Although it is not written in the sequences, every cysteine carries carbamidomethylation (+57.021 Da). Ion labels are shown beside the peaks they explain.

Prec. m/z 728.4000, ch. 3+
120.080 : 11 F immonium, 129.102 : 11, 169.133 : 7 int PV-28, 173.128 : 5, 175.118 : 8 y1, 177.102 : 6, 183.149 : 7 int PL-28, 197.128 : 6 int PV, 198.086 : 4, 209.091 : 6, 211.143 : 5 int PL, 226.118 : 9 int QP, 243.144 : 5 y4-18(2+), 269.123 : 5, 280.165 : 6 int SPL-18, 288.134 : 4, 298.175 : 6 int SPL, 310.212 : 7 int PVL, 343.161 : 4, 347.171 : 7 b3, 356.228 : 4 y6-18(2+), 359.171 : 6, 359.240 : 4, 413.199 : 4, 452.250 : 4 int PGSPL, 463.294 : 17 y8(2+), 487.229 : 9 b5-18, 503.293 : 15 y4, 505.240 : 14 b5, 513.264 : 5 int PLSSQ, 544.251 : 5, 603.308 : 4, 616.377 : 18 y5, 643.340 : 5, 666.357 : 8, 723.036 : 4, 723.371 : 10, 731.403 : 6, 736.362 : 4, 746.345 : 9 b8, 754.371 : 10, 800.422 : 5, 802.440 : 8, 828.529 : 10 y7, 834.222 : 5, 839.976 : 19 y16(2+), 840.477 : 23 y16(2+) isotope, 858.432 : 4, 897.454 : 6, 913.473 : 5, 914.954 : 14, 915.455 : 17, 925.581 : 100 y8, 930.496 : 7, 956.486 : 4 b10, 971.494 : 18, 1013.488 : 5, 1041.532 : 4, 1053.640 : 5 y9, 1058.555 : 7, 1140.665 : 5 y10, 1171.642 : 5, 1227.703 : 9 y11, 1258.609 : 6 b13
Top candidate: FAQSAPGSPLSSQPVLITVQR (0.99)
Theoretical neutral mass: 2182.1746 Da | Share of listed intensity explained: 61% | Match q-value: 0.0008 | Protein match: Forkhead box protein K2 (FOXK2, Q01167) | Position in protein: 421-441 | Protein's organism: Homo sapiens | Precursor neutral mass: 2182.178 Da | Order not shown by the fragments: F1-Q3, S4-A5, P6-S8, P9-L10, V15-L16, T18-Q20

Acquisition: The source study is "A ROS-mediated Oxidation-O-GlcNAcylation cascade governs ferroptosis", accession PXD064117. The sample comes from Homo sapiens. Recorded for this sample: material: immunoprecipitated FOXK2 protein; extract: FOXK2 immunoprecipitation, S-Trap digest. Protease used: trypsin. Peptides were fragmented with HCD and the spectra were recorded on Orbitrap Fusion Lumos.